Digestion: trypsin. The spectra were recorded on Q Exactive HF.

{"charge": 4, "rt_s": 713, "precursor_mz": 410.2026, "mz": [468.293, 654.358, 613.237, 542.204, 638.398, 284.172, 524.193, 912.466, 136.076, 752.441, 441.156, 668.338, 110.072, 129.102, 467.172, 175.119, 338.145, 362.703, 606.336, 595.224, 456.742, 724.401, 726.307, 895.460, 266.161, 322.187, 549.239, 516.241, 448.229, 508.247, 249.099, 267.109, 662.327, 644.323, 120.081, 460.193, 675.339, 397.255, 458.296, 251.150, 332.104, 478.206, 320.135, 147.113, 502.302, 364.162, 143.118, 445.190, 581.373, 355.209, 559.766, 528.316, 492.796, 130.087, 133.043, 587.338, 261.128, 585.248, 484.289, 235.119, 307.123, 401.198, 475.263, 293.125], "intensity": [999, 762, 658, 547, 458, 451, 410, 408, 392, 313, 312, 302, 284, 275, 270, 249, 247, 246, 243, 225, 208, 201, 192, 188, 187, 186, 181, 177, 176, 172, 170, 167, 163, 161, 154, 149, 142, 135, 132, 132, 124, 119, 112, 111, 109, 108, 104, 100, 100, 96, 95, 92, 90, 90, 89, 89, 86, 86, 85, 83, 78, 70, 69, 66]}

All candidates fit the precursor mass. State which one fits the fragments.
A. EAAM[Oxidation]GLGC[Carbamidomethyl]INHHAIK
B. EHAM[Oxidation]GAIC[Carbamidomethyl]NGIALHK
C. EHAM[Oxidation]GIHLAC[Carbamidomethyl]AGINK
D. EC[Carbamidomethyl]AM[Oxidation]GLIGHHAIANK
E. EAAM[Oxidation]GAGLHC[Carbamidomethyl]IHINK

(B)
The b and y ions that match come to 2 for A, 14 for B, 6 for C, 1 for D and 1 for E.

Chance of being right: 99%
Fragment ions: 147.113: y1, 284.172: y2, 397.255: y3, 468.293: y4, 581.373: y5, 638.398: y6, 752.441: y7, 912.466: y8, 456.742: y8^2, 267.109: b2, 338.145: b3, 542.204: b5, 613.237: b6, 307.123: b6^2, 129.102: y1-18, 130.087: y1-17, 266.161: y2-18, 448.229: y8-17^2, 249.099: b2-18, 320.135: b3-18, 467.172: b4-18, 478.206: b5-64, 524.193: b5-18, 549.239: b6-64, 595.224: b6-18, 662.327: b7-64, 585.248: a6, 251.150: LH internal, 322.187: ALH internal, 332.104: C[Carbamidomethyl]NG internal, 110.072: immonium H, 133.043: immonium C(cam)